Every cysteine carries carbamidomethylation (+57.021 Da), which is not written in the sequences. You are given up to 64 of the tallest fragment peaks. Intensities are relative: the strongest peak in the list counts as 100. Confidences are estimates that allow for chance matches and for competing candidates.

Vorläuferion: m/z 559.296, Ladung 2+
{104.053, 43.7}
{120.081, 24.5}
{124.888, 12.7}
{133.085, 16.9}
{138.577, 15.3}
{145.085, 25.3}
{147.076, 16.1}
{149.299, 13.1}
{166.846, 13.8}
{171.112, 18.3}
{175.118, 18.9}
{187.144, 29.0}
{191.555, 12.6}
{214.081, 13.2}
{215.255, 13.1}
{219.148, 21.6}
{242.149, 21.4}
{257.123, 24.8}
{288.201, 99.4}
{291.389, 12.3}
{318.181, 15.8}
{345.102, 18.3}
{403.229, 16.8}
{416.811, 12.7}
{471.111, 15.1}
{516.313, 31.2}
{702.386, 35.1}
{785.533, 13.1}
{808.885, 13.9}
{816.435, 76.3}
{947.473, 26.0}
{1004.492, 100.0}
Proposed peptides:
1) IGMNWLDLR [99%]
Modifications: none | Calculated monoisotopic mass: 1116.5750 Da | Share of listed intensity explained: 55% | Cleavages seen: 8 of 8 | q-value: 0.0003 | Measured neutral mass: 1116.577 Da
Fragment ions: 175.118 y1 | 288.201 y2 | 403.229 y3 | 516.313 y4 | 702.386 y5 | 816.435 y6 | 947.473 y7 | 1004.492 y8 | 171.112 b2 | 104.053 M immonium

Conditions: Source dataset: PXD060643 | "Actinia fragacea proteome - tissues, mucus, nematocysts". Origin (species): Actinia fragacea. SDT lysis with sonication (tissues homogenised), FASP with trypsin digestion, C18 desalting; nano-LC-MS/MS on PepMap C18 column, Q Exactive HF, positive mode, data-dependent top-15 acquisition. The enzyme used for digestion was trypsin. Acquisition instrument: Q Exactive HF.